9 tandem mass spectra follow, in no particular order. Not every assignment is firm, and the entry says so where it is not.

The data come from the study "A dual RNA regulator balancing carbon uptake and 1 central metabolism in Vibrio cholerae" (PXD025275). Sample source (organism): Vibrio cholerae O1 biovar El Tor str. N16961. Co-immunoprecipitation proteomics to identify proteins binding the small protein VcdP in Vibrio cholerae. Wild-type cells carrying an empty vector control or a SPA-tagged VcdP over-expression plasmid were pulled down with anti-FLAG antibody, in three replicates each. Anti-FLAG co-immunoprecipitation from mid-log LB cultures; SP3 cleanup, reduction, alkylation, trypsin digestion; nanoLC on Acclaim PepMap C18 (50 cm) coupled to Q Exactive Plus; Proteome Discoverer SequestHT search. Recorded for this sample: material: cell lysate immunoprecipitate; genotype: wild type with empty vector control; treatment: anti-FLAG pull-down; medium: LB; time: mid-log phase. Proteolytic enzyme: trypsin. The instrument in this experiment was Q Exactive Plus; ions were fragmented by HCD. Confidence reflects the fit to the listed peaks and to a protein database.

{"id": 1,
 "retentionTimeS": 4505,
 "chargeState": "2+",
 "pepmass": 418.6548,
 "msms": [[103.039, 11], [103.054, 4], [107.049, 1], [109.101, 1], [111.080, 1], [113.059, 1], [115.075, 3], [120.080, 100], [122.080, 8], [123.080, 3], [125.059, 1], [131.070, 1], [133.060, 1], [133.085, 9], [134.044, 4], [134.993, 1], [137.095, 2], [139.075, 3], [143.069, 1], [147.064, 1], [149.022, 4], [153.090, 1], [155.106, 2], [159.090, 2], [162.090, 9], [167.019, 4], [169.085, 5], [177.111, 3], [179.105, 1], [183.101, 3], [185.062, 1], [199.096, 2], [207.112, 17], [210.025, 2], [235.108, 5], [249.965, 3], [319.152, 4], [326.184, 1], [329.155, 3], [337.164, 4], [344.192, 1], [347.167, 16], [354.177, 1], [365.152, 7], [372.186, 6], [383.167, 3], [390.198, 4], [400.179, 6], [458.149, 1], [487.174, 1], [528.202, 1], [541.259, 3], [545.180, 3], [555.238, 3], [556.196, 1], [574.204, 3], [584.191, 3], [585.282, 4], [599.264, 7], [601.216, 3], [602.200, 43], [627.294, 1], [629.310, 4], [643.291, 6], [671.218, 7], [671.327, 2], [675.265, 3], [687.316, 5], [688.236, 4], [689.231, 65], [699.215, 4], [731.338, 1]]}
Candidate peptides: unassigned

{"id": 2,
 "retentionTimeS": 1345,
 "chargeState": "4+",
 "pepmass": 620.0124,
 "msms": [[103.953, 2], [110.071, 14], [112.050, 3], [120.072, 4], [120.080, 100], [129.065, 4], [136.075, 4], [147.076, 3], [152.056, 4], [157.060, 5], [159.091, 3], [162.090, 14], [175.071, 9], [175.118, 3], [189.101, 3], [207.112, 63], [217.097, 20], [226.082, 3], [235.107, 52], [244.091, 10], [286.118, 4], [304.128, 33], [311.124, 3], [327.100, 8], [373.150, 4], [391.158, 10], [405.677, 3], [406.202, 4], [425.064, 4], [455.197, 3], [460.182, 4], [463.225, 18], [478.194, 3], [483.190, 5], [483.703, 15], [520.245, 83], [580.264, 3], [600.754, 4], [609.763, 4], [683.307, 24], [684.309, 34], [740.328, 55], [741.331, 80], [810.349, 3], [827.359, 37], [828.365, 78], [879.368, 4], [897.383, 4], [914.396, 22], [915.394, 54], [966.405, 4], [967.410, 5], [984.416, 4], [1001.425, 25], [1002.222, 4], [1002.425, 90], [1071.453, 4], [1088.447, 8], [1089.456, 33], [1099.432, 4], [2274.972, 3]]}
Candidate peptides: no peptide assigned

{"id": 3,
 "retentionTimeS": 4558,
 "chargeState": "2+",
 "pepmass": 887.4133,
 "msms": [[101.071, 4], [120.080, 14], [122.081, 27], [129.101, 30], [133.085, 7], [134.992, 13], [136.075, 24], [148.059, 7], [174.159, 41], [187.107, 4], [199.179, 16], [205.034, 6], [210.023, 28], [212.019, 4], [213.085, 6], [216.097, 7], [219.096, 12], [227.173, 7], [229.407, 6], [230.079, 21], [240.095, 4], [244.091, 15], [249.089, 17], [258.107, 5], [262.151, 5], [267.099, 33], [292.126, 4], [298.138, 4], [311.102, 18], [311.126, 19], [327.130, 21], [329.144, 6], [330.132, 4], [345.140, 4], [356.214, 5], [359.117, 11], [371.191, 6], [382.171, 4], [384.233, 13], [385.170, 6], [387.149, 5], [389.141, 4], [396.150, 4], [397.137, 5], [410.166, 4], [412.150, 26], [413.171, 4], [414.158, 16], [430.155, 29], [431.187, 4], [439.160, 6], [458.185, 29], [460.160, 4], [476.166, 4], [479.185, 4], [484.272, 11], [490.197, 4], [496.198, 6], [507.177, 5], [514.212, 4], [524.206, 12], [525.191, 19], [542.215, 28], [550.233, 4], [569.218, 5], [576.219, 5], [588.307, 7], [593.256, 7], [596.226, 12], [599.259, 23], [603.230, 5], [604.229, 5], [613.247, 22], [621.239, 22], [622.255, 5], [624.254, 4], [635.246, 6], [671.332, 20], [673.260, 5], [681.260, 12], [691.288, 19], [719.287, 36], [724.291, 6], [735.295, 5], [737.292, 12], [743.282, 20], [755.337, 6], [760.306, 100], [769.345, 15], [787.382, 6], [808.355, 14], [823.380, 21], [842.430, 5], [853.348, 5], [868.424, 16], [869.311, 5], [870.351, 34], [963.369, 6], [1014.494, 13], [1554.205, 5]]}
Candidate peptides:
#1 LLEQSDTVQPDNSQAE (0.90)
Explained intensity: 19%; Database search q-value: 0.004
Labelled peaks:
101.071 immonium Q
148.059 y1
199.179 a2
219.096 y2
227.173 b2
329.144 y3-H2O
356.214 b3
484.272 b4
743.282 y7-NH3
760.306 y7
787.382 b7
870.351 y8-H2O
1014.494 b9

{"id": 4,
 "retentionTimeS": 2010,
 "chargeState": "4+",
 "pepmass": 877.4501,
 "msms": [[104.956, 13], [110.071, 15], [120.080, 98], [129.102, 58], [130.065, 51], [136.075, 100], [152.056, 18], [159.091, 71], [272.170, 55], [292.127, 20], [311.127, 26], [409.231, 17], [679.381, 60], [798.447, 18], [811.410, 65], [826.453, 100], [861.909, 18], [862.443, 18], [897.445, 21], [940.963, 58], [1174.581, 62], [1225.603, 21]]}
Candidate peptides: unknown

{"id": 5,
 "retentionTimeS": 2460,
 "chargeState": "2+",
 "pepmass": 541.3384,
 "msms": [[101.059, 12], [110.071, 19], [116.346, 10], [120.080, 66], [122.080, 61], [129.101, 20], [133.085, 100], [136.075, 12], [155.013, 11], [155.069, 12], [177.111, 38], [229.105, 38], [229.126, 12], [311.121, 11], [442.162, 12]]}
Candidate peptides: unidentified

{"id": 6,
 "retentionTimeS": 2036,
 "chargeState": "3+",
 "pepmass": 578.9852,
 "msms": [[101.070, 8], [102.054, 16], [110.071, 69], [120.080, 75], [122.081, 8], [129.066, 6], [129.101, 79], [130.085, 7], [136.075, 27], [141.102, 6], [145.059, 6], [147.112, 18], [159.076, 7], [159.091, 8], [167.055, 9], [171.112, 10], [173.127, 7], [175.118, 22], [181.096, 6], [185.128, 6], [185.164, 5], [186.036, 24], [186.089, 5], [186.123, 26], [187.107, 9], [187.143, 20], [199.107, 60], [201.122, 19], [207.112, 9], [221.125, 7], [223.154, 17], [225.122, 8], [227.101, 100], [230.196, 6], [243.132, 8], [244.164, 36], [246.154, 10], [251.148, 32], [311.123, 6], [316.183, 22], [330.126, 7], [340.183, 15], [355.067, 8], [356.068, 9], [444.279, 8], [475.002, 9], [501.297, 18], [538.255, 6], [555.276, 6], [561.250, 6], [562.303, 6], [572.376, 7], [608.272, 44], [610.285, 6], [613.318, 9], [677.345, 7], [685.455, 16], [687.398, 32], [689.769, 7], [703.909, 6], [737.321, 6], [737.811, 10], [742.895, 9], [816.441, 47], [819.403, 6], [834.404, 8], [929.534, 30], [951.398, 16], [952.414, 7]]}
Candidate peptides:
#1 HLGDQGIDDVLKKPSL (0.90)
Explained intensity: 23%; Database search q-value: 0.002
Labelled peaks:
101.070 immonium Q
110.071 immonium H
201.122 y2-H2O
223.154 a2
251.148 b2
316.183 y3
330.126 DDV internal
444.279 y4
572.376 y5
608.272 b6
685.455 y6
742.895 y14 2+
951.398 b9

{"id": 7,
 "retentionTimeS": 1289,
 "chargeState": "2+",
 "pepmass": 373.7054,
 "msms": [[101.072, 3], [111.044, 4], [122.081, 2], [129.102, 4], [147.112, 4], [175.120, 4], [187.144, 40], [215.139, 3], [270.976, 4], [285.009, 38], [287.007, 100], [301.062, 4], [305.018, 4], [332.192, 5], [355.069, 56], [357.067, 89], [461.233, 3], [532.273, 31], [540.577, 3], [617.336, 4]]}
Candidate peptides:
#1 TLAEGQK (0.85)
#2 another sequence or form (0.15)
Explained intensity: 23%; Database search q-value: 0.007
Labelled peaks:
101.072 immonium Q
129.102 y1-H2O
147.112 y1
187.144 a2
215.139 b2
332.192 y3
461.233 y4
532.273 y5

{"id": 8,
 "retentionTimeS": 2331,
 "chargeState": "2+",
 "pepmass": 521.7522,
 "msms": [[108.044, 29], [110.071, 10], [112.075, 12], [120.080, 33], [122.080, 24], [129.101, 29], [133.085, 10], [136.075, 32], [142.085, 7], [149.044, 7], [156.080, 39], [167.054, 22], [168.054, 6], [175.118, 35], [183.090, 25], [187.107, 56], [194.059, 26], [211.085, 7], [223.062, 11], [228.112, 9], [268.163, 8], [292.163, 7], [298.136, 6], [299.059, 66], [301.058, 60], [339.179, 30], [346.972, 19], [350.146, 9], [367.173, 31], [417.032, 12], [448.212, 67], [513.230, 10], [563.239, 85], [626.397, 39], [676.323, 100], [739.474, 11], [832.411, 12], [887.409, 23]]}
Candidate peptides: none found

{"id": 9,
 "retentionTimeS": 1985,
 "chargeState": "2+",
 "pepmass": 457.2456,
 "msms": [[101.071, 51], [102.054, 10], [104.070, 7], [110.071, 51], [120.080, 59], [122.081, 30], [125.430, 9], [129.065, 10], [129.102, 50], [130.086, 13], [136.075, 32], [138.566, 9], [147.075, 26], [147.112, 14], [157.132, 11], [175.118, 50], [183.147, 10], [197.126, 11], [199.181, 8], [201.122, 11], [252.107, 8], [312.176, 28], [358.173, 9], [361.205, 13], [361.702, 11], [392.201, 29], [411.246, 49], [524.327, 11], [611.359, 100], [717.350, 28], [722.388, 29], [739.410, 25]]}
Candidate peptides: no confident match